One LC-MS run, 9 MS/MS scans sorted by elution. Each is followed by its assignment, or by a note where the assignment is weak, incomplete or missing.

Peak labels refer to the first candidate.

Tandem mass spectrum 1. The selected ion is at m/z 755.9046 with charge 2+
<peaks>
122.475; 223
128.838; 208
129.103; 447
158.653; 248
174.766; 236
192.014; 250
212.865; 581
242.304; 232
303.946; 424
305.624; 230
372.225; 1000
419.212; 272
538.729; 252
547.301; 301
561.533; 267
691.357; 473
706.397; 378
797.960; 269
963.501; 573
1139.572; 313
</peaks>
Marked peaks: y1-H2O+ (129.103); y4+ (372.225); b5+ (547.301); y13++ (691.357); y9+ (963.501)
ID: KPPSHPPPHYPGAK at M+1 60%

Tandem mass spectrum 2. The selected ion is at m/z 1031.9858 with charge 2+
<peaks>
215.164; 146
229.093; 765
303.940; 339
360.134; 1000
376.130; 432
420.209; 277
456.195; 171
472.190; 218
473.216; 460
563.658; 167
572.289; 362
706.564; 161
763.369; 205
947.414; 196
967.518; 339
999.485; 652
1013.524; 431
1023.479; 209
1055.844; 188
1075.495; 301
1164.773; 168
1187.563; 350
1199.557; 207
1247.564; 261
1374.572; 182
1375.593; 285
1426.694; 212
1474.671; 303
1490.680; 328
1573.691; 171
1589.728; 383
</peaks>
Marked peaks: b2+ (229.093); b3+ (360.134); y4+ (420.209); b4-NH3+ (456.195); b4+ (473.216); b5+ (572.289); precursor-CH4SO++ (999.485); y12-NH3+ (1374.572); y13+ (1490.680); y14+ (1589.728)
ID: NNMIVVQGDKHQM[Oxidation]MSEGK at M+1 45%; NNMIVVQGDKHQMM[Oxidation]SEGK at M+1 40%

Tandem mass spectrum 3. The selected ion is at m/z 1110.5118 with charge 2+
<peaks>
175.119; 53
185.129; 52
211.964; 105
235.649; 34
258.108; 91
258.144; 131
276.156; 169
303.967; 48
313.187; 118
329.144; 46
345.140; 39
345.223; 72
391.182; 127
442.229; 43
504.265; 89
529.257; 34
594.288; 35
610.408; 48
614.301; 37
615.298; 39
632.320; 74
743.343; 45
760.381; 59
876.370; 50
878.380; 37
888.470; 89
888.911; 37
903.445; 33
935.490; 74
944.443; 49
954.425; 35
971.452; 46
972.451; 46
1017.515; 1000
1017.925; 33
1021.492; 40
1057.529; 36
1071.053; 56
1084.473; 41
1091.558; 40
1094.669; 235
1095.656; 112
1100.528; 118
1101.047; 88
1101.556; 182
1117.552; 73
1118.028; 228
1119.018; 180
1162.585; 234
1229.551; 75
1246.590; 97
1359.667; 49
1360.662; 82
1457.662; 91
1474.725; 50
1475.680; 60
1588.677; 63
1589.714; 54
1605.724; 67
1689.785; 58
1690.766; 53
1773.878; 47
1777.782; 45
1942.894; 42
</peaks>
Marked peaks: nothing assigned
ID: no peptide assigned

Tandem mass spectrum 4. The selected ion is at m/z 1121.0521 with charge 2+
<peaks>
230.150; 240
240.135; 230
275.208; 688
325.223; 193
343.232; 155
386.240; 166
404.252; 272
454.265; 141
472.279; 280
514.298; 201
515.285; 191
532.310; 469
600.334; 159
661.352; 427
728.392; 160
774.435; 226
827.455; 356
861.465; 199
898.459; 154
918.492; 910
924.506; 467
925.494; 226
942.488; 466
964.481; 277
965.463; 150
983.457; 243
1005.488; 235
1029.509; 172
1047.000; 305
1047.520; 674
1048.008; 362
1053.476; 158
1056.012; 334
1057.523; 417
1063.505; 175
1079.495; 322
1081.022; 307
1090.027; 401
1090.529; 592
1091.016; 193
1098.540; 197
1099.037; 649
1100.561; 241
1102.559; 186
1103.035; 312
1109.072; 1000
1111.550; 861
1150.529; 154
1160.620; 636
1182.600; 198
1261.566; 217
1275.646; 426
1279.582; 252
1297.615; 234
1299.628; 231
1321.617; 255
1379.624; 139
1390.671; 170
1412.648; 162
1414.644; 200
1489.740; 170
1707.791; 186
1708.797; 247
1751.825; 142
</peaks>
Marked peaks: b2+ (230.150); y2+ (275.208); b3-H2O+ (325.223); b3+ (343.232); y3-H2O+ (386.240); y3+ (404.252); b4-H2O+ (454.265); b4+ (472.279); y4-H2O+ (514.298); y4-NH3+ (515.285); y4+ (532.310); b5+ (600.334); y5+ (661.352); b6+ (728.392); y6+ (774.435); b7+ (827.455); y7+ (861.465); y8+ (918.492); b8+ (942.488); b18++ (1048.008); y9-H2O+ (1053.476); b9+ (1057.523); y12+ (1414.644); y15-H2O+ (1751.825)
ID: TKLEQQVDDLEGSLEQEKK with an aluminium ion in place of three protons (+23.958 Da); the site is not settled 90%

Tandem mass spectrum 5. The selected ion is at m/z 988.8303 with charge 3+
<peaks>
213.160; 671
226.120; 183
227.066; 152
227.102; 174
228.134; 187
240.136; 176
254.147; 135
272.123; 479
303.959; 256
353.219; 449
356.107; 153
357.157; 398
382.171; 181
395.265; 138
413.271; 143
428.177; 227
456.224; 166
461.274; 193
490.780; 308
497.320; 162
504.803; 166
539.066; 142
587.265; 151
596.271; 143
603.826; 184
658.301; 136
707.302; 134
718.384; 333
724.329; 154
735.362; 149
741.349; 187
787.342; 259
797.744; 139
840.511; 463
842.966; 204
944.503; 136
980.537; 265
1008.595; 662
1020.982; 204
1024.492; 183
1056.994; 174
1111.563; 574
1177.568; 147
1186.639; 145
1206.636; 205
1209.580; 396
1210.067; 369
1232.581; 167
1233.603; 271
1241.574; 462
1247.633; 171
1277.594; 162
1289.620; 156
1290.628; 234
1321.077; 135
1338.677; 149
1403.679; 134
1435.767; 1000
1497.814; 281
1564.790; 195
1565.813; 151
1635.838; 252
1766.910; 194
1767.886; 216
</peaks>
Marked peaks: int APA (240.136); b3+ (272.123); int APAL (353.219); int QPM (357.157); int EPSN (428.177); int PMQV (456.224); y9++ (504.803); int PMQVM (587.265); b6-NH3+ (596.271); int PMQVMA (658.301); y13++ (718.384); b7-NH3+ (724.329); b7+ (741.349); y7+ (840.511); y9+ (1008.595); y20++ (1111.563); y23++ (1289.620); y13+ (1435.767); y14+ (1564.790); y15+ (1635.838); y16+ (1766.910)
ID: EAALNNQPMQVMAEPSNEPAPALFHKK at M+2 90%
Mods: none; Calculated mass: 2961.4477 Da; Intensity explained: 43%

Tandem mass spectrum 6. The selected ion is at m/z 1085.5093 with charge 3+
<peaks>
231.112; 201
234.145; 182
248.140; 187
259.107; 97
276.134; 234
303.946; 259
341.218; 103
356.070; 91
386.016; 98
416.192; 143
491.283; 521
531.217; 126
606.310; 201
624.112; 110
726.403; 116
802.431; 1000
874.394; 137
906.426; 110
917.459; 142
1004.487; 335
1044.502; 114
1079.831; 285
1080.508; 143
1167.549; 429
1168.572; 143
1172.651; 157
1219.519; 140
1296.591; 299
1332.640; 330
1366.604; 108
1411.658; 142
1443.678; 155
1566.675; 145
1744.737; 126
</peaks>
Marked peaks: y2+ (234.145); a2+ (248.140); b2-NH3+ (259.107); b2+ (276.134); b4-H2O+ (416.192); y5+ (491.283); b5-H2O+ (531.217); y6+ (606.310); y8+ (802.431); b8-NH3+ (874.394); b16++ (906.426); y9+ (917.459); y10+ (1004.487); precursor-NH3+++ (1079.831); y11+ (1167.549); y12+ (1296.591)
ID: QFSAN[Deamidated]DKVYTVEKADNFEYSDPVDGSISK 60%; QFSANDKVYTVEKADN[Deamidated]FEYSDPVDGSISK 15%

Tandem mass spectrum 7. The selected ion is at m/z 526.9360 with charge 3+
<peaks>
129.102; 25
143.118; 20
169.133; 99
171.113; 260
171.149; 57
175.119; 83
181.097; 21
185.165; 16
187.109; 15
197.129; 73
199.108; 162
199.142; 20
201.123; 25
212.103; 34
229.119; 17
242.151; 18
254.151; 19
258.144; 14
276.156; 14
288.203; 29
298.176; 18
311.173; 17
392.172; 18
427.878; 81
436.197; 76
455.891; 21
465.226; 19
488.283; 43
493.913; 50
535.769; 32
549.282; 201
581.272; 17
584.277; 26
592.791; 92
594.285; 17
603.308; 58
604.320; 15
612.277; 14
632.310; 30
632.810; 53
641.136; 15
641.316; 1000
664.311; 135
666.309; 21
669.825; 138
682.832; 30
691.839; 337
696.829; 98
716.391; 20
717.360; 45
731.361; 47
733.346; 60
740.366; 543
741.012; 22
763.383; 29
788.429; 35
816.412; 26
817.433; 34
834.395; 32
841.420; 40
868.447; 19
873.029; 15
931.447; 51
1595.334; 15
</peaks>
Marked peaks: nothing assigned
ID: no peptide assigned

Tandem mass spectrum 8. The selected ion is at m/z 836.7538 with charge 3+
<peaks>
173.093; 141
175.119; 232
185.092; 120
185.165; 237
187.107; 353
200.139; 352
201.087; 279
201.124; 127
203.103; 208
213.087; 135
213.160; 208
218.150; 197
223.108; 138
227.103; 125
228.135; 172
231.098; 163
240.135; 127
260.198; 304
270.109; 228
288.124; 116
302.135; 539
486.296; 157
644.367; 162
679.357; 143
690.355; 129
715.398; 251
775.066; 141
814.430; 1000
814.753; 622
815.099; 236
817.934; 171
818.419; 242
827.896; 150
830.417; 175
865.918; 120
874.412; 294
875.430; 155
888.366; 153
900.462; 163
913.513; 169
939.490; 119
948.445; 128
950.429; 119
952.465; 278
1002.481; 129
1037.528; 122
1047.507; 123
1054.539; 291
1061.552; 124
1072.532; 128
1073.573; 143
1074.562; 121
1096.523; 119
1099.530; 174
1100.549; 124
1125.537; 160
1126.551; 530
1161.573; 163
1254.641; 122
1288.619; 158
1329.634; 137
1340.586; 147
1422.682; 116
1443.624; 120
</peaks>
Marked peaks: b2+ (187.107); int VAG (228.135); y2+ (260.198); b3+ (302.135); y4+ (486.296); y6+ (644.367); y7+ (715.398); y15++ (817.934); b8+ (874.412); y16++ (875.430); y17++ (939.490); b18-H2O++ (952.465); y19++ (1054.539); y10+ (1073.573); y21++ (1161.573); precursor++ (1254.641)
ID: SVDVTEKDPVTLEC[Carbamidomethyl]VVAGTPELK with a sodium ion in place of a proton (+21.982 Da) (unlocalised) 90%

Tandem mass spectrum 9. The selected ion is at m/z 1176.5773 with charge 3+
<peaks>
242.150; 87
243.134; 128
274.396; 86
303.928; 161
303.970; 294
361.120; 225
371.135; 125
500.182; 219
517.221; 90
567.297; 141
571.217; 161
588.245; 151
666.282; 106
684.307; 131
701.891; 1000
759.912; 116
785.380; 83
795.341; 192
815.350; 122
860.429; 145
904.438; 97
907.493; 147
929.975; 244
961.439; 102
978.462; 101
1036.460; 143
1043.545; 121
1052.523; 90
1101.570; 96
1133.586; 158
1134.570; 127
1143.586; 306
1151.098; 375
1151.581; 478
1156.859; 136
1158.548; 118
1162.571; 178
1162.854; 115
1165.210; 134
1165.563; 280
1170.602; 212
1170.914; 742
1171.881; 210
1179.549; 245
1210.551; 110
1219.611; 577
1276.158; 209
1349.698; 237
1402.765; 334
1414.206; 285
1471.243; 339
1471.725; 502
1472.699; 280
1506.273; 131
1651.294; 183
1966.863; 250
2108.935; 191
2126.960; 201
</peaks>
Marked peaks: int LE (243.134); b3-NH3+ (371.135); b4-NH3+ (500.182); y4+ (567.297); b5-NH3+ (571.217); b5+ (588.245); b6-NH3+ (684.307); y11++ (701.891); y7+ (907.493); y15++ (929.975); y17++ (1043.545); y9+ (1133.586); y19++ (1151.098); precursor-H2O+++ (1170.602); precursor-NH3+++ (1170.914); b10-NH3+ (1210.551); y20++ (1219.611); y21++ (1276.158); y22++ (1349.698); y11+ (1402.765); y23++ (1414.206); b25-NH3++ (1472.699); y25++ (1506.273); b18-NH3+ (2108.935)
ID: QVC[Carbamidomethyl]EALEFLHSQNIGHFDIRPENIIYQTR 90%
Mods: carbamidomethylation on C3; Calculated mass: 3526.7416 Da; Mass error: -8.9 ppm; Intensity explained: 51%

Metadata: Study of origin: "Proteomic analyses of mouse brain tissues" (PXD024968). Organism of origin: Mus musculus. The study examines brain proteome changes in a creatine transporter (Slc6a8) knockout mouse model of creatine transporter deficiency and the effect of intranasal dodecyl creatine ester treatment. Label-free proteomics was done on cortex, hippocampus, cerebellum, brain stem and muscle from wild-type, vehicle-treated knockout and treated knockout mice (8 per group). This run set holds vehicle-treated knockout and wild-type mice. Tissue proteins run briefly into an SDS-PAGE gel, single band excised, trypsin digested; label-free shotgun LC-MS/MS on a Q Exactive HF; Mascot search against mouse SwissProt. Peptides were produced with trypsin as the protease. The instrument was Q Exactive HF, and the fragmentation method was HCD.